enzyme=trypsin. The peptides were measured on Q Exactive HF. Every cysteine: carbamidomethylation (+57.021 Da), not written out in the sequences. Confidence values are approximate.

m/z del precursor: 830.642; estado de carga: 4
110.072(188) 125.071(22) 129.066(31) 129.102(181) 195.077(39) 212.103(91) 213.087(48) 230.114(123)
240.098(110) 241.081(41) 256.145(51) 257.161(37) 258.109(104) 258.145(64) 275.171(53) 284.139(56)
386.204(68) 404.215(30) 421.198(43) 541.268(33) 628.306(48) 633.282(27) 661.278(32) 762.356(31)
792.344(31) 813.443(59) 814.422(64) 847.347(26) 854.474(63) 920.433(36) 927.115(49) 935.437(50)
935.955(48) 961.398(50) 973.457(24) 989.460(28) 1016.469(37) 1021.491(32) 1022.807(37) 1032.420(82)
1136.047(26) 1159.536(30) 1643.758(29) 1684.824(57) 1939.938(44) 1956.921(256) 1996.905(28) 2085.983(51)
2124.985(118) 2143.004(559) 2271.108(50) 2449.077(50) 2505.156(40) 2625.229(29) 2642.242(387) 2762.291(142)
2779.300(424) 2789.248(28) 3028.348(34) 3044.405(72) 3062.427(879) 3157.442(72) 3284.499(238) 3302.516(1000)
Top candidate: QEPWHGENAKGESGQSTNREQDLLSHEQK
Match probability: 0.90
Modifications: none
Formula: C137H211N45O52
Calculated mass: 3318.5250 Da
Cleavages seen: 13 of 28
Stretches of unproven order: Q1-E2, P3-W4, G6-A9, S13-Q15, S16-D22, Q28-K29
Annotation:
  110.072 immonium H
  129.102 y1-H2O
  230.114 a2
  240.098 b2-H2O
  241.081 b2-NH3
  256.145 PW-CO internal
  257.161 y2-H2O
  258.109 b2
  258.145 y2-NH3
  275.171 y2
  284.139 PW internal
  386.204 y3-H2O
  404.215 y3
  421.198 PWH internal
  541.268 y4
  628.306 y5
  661.278 b5-NH3
  847.347 b7-NH3
  854.474 y7
  927.115 y25 3+
  1021.491 y27 3+
  1032.420 b9-NH3
  1136.047 y20 2+
  1159.536 b10-H2O
  1684.824 y14
  1939.938 y17-NH3
  1956.921 y17
  2085.983 y18
  2124.985 y19-H2O
  2143.004 y19
  2271.108 y20
  2625.229 y24-NH3
  2642.242 y24
  2779.300 b25
  3028.348 b27-NH3
  3044.405 y27-H2O
  3062.427 y27